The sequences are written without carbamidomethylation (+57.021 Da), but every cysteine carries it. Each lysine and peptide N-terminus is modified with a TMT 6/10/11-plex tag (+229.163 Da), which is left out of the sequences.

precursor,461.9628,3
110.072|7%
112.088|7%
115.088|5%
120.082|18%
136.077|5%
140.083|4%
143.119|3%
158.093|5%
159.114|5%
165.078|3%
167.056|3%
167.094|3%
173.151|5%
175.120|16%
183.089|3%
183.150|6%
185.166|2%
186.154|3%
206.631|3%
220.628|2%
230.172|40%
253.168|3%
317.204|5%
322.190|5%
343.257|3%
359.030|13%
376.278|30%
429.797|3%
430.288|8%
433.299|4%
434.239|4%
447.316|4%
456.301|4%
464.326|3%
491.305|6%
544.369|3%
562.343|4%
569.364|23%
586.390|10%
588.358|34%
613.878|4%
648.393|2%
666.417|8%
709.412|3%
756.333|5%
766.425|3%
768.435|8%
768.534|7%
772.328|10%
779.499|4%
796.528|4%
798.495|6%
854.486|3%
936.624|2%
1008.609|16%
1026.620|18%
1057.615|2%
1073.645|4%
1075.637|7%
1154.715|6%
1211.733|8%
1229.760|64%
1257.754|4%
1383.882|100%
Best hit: SLRPLPDK
Confidence: firm
Other candidates: nothing close
Modified residues: only the fixed ones; Calculated mass: 1382.8651 Da; Precursor error: +1.0 ppm; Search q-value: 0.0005; Protein match: Lysine--tRNA ligase (lysS, Q0KCG3); Residues: 154-161; Organism: Cupriavidus necator; Neutral mass: 1382.867 Da; Order not fixed by the main ion series: P4-L5
Annotated peaks: precursor = 1383.88; tag ion = 230.17; y3 = 588.36; y1 = 376.28; b3-NH3 = 569.36; b7 = 1008.61; b3 = 586.39; b4-NH3 = 666.42; b2 = 430.29; a5 = 768.53; R-NH3 immonium = 112.09; y2 = 491.31; y5 = 798.50; b1 = 317.20; b5-NH3 = 779.50; b5 = 796.53

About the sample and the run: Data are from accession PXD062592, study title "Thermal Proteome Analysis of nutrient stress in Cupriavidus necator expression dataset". Sample origin: Cupriavidus necator H16. The study examines how Cupriavidus necator H16 responds to nitrogen limitation, which induces PHA bioplastic production. Cells were grown 48 h in minimal gluconate medium with full or limited ammonium. They were compared by expression proteomics and by TMT-labelled thermal proteome profiling of intact cells across a heat gradient. The sample: strain: H16; material: cells. Proteolysis was carried out with trypsin. Spectra were acquired on Q Exactive. Fragment m/z values are singly charged equivalents where a charge could be assigned, and as recorded otherwise.